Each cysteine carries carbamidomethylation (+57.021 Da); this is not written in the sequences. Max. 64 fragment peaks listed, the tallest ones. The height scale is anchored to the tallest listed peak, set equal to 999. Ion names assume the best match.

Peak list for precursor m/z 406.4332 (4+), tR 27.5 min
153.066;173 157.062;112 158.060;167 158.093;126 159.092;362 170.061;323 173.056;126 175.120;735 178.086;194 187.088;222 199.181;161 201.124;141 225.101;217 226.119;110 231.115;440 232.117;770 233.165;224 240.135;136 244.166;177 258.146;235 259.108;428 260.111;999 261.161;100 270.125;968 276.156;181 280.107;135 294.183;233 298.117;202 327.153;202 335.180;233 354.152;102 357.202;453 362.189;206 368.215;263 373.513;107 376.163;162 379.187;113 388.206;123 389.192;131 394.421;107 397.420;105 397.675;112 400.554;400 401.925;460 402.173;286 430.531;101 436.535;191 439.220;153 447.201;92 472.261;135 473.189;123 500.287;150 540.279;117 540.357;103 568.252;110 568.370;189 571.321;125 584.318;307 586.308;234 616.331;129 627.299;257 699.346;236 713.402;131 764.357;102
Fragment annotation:
imm W 159.09
prec-NH3⁴⁺ 402.17
y5 627.30
y2-H2O 258.15
b2-H2O 298.12
y11³⁺ 436.54
y2 276.16
y3 439.22
y9³⁺ 379.19
y6 764.36
y7²⁺ 447.20
Proposed peptide: EWGDNKEHSTYEK (99%)
Molecular formula: C70H99N19O26; Theoretical neutral mass: 1621.7009 Da; Precursor mass error: +1.7 ppm; Bond coverage: 7 of 12; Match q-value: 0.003; Order taken from the database: E1-W2, G3-D4, N5-K6, S9-T10, E12-K13

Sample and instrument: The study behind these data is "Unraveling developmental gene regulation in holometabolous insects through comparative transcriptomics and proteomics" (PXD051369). Taxonomy: Bombyx mori. The sample: material: whole animal; time: pupa, day 3 post-pupation; stage: pupa. Cleavage enzyme: trypsin. Setup: Orbitrap Exploris 480, HCD.